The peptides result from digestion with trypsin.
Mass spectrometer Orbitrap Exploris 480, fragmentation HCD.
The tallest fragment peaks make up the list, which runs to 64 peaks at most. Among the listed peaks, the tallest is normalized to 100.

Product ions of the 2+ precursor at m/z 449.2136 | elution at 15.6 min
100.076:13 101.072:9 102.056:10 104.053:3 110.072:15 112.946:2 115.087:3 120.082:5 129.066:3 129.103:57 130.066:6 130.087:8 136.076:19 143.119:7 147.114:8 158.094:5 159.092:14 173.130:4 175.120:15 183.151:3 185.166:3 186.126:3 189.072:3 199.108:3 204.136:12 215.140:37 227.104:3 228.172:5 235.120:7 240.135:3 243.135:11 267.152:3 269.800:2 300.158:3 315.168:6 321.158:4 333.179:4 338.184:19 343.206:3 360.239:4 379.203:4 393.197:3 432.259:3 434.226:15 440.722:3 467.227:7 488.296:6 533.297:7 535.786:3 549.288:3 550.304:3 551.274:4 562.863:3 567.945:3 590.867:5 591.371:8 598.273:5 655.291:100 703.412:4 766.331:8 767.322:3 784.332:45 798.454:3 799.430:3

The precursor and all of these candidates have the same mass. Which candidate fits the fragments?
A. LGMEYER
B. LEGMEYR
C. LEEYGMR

Answer: B, LEGMEYR. Looking at matched b and y ions, we get 3 for A, 8 for B and 4 for C.

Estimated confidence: very strong, 99%
Assignments: 175.120 [y1], 338.184 [y2], 467.227 [y3], 598.273 [y4], 655.291 [y5], 784.332 [y6], 243.135 [b2], 300.158 [b3], 158.094 [y1-NH3], 321.158 [y2-NH3], 766.331 [y6-H2O], 215.140 [a2], 189.072 [internal-GM], 102.056 [immonium E], 104.053 [immonium M], 136.076 [immonium Y]